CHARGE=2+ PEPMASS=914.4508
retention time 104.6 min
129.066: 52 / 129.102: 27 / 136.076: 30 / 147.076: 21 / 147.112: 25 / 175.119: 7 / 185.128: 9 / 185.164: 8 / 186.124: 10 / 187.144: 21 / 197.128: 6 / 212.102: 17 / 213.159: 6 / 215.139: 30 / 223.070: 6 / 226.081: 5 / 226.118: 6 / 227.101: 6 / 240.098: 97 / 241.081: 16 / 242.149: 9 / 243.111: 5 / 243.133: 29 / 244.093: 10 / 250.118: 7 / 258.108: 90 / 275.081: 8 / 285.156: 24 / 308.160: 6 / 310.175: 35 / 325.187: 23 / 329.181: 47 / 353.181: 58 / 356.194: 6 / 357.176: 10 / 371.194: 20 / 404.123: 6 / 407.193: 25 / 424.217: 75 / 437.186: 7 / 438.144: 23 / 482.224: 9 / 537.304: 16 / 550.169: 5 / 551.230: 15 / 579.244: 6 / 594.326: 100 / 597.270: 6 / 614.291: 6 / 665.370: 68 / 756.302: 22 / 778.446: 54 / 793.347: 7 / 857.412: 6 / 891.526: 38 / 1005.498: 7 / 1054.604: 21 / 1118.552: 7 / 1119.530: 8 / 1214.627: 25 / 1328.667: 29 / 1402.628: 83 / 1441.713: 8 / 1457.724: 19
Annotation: 129.066 -> internal-AG, 129.102 -> y1-18, 136.076 -> imm Y, 147.112 -> y1, 185.128 -> internal-LA, 215.139 -> internal-LE-28, 226.081 -> internal-EN-18, 240.098 -> b2-18, 241.081 -> b2-17, 242.149 -> internal-QL, 243.133 -> internal-LE, 244.093 -> internal-EN, 258.108 -> b2, 275.081 -> internal-NC(cam), 285.156 -> internal-GIN, 310.175 -> y2, 353.181 -> b3-18, 356.194 -> internal-AGIN, 357.176 -> internal-LEN, 371.194 -> b3, 404.123 -> internal-ENC(cam), 407.193 -> y3-17, 424.217 -> y3, 437.186 -> internal-C(cam)YL, 438.144 -> internal-NC(cam)Y, 482.224 -> b4-18, 537.304 -> y4, 551.230 -> internal-NC(cam)YL, 594.326 -> y5, 665.370 -> y6, 756.302 -> b6-18, 778.446 -> y7, 891.526 -> y8, 1054.604 -> y9, 1214.627 -> y10, 1328.667 -> y11, 1457.724 -> y12
Putative peptide: EQLENC(cam)YLLAGINYK
ID confidence: 99%
Precursor mass error: -0.1 ppm; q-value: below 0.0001; Protein: Large ribosomal subunit protein uL10c (LOC100791748, K7MKF1); Organism: Glycine max; Neutral mass: 1826.887 Da; Residues the ladder does not order: E1-Q2

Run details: Species of origin: Glycine max. The sample: material: leaf; setting: growth chamber, vermiculite; time: 28 days after planting. Proteins were cut into peptides with trypsin. For these measurements the instrument was Q Exactive HF.